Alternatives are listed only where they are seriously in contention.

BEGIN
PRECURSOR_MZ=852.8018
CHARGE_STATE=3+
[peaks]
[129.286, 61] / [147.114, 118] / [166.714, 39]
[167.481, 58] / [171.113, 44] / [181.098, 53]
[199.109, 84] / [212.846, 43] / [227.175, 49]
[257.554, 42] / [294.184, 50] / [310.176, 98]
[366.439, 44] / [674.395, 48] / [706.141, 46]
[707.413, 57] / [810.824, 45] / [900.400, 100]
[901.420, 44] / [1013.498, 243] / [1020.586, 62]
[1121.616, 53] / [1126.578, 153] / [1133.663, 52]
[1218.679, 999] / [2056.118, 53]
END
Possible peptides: {"ISGDVAGNADILLVPTIEAGNILYK": "90%"}
Precursor mass error: -0.4 ppm | Intensity explained: 77% | Bonds covered: 9 of 24 | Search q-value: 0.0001 | Precursor neutral mass: 2555.384 Da | Order not shown by the fragments: I1-D10, L13-V14, I17-A19, G20-L23
Identified fragments: {"y1": 147.114, "int. VA": 171.113, "int. PT-H2O": 181.098, "int. PT": 199.109, "int. IL": 227.175, "y2": 310.176, "y6": 707.413, "b10": 900.400, "b11": 1013.498, "y9": 1020.586, "y10": 1121.616, "b12": 1126.578, "y11": 1218.679}

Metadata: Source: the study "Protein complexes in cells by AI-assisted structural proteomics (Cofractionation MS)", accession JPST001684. Sample organism: Bacillus subtilis subsp. subtilis str. 168. Conditions of this sample: strain: 168. Protease for the digest: trypsin. Mass spectrometer used: Q Exactive.